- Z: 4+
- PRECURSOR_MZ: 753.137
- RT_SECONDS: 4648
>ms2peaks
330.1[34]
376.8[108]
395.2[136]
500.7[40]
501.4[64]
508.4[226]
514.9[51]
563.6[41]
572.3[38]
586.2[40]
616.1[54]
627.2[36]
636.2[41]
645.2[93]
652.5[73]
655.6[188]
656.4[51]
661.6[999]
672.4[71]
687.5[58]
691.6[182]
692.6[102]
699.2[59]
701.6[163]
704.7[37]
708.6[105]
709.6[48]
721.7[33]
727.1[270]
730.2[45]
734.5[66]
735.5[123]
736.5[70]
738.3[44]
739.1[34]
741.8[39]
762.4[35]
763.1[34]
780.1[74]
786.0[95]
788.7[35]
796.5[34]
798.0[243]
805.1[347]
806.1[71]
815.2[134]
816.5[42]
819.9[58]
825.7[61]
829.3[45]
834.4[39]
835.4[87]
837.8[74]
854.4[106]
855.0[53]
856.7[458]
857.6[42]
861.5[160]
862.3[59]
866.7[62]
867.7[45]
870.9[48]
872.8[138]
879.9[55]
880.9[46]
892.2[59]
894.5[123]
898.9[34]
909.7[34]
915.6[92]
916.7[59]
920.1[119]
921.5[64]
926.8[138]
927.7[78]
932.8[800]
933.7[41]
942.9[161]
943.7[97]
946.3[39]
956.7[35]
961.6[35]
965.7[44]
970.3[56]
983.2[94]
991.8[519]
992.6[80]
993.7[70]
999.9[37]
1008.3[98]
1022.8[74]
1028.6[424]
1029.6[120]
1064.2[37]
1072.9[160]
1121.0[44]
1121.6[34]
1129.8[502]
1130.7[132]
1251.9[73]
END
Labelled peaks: 330.1 (b3); 376.8 (y6²⁺); 395.2 (y3); 508.4 (y4); 645.2 (b12²⁺); 655.6 (y5 or y16-H2O³⁺); 661.6 (y16³⁺); 672.4 (b7); 691.6 (y11²⁺); 701.6 (b13²⁺); 735.5 (y6-NH3); 736.5 (y6-NH3 iso1); 786.0 (b21³⁺); 805.1 (y13²⁺); 815.2 (b15²⁺); 856.7 (y22³⁺); 861.5 (y14²⁺); 872.8 (b23³⁺); 894.5 (y23³⁺); 915.6 (b9); 916.7 (b9 iso1); 932.8 (y24³⁺); 942.9 (y15²⁺); 991.8 (y16²⁺); 1008.3 (b18²⁺); 1028.6 (b10); 1029.6 (b10 iso1); 1072.9 (b19²⁺); 1129.8 (b20²⁺)
Interpretation: TLDIGGDKDIPYLNLEKEENPFLGYR
Confidence: firm, 99%
Other candidates: none
Modifications: none; Explained intensity: 60%; Cleavages seen: 16 of 25; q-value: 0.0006; Source protein: Phosphoenolpyruvate-protein phosphotransferase (SAMN02745229_00590, A0A1M5TQV7); Position in protein: 330-355; Species: Butyrivibrio fibrisolvens; Precursor neutral mass: 3008.519 Da

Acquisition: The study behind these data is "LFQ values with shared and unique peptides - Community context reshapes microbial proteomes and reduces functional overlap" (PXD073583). Synthetic consortia of gut-derived bacteria were grown as single cultures, pairwise cultures and four-member communities in YCFA medium with wheat straw fiber or fructose as the carbon source. Proteomes of cell pellets and supernatants were profiled to test how community partners, versus carbon source, shape each species' protein abundance and functional overlap. Cell pellets sonicated, proteins separated by SDS-PAGE with in-gel digestion, or S-Trap plus basic pH reversed-phase fractionation for pairwise pellets; supernatants enriched with StrataClean beads then gel. C18 nanoLC, CID data-dependent MS/MS on LTQ Orbitrap, Velos Pro or Elite. Sample conditions: medium: YCFA medium. Digestion was done with trypsin. Which fragmentation method? CID. The fragment scans are low resolution (about ±0.5 m/z).